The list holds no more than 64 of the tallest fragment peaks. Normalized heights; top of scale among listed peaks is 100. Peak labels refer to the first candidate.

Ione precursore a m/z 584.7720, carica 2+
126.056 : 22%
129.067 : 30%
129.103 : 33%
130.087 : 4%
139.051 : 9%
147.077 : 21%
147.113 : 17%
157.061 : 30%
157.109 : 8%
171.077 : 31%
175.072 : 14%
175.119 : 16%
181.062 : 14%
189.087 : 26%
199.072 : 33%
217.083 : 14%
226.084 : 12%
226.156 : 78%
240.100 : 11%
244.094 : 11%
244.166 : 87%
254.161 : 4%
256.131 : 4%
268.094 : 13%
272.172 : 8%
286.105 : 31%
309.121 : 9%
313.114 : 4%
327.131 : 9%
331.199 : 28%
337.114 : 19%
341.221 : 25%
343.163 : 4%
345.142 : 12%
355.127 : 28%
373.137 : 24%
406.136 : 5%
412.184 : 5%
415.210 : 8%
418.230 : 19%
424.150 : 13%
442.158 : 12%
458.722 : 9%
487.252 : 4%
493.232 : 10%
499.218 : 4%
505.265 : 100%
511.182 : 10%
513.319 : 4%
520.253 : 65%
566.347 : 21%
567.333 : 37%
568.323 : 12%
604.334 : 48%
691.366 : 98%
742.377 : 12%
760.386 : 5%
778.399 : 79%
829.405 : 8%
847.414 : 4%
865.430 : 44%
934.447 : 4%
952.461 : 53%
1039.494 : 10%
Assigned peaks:
| m/z | ion |
|---|---|
| 129.103 | y1-H2O |
| 130.087 | y1-NH3 |
| 147.077 | SS-CO internal |
| 147.113 | y1 |
| 157.061 | SS-H2O internal |
| 175.072 | SS internal |
| 189.087 | a2 |
| 199.072 | b2-H2O |
| 217.083 | b2 |
| 226.156 | y2-H2O |
| 244.166 | y2 |
| 286.105 | b3-H2O |
| 331.199 | y3 |
| 373.137 | b4-H2O |
| 418.230 | y4 |
| 487.252 | y5-H2O |
| 505.265 | y5 |
| 520.253 | y11^2+ |
| 604.334 | y6 |
| 691.366 | y7 |
| 760.386 | y8-H2O |
| 778.399 | y8 |
| 847.414 | y9-H2O |
| 865.430 | y9 |
| 934.447 | y10-H2O |
| 952.461 | y10 |
| 1039.494 | y11 |
Candidate peptides:
- ESSSSSVSSSPK [almost certain, 99%]
Modifications: none | Monoisotopic mass: 1167.5255 Da | Bond coverage: 11 of 11 | Neutral mass: 1167.529 Da | Residues whose order the peaks leave open: none

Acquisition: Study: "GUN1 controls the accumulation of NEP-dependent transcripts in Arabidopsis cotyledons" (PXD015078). Sample species: Arabidopsis thaliana. The sample: strain: Col-0; genotype: wild type; material: seedlings (cotyledons); treatment: none (no lincomycin); time: 6 days after sowing; extract: soluble protein fraction. Proteolysis was carried out with trypsin. MS used: Q Exactive.